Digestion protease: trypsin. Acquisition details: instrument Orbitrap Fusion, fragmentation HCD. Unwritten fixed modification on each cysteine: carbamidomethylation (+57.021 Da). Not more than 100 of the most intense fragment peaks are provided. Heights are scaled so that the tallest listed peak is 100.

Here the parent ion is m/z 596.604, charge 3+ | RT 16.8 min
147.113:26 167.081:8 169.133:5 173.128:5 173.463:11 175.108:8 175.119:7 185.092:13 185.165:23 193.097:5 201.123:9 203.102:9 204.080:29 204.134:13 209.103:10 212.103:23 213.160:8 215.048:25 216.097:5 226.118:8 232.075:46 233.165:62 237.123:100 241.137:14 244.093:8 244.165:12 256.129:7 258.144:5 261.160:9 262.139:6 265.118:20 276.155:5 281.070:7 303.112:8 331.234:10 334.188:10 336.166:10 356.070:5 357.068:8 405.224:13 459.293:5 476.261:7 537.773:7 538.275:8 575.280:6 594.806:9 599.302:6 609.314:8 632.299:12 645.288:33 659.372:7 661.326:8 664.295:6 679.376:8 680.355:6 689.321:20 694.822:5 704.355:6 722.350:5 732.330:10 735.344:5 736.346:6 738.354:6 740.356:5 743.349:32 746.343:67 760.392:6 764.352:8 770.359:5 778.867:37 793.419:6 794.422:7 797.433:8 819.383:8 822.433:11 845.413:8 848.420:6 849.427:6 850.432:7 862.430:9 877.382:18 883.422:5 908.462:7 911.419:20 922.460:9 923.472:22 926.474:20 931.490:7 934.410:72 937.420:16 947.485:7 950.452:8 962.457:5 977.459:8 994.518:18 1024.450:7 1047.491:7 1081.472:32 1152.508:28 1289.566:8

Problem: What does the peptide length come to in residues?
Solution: Peptide length = 18 residues.

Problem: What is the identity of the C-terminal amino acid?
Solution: Lysine [K].

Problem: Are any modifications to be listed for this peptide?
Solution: None to report.

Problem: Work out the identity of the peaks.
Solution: 147.113: y1+; 276.155: y2+; 575.280: y5+; 632.299: y6+; 689.321: y7+; 746.343: y8+; 877.382: y9+; 1024.450: y10+; 1081.472: y11+; 1152.508: y12+; 1289.566: y13+; 645.288: y13++; 694.822: y14++; 743.349: y15++; 778.867: y16++; 232.075: b2+; 303.112: b3+; 764.352: b8+; 911.419: b9+; 258.144: y2-H2O+; 770.359: y16-NH3++; 204.080: a2+; 883.422: a9+; 334.188: int. PVH; 405.224: int. APVH; 609.314: int. PVHAGF

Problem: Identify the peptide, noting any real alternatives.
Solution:
1) ACAPVHAGFMGGGGNQEK, probability 0.99

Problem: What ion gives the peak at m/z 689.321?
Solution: You are looking at y7+ at m/z 689.321, which corresponds to the last 7 residues (GGGNQEK), charge 1+.

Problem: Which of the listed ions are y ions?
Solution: y1, y2, y5, y6, y7, y8, y9, y10, y11, y12, y13, y14, y15 and y16.

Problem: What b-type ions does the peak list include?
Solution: b2, b3, b8 and b9.

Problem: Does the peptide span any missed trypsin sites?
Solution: Zero missed sites.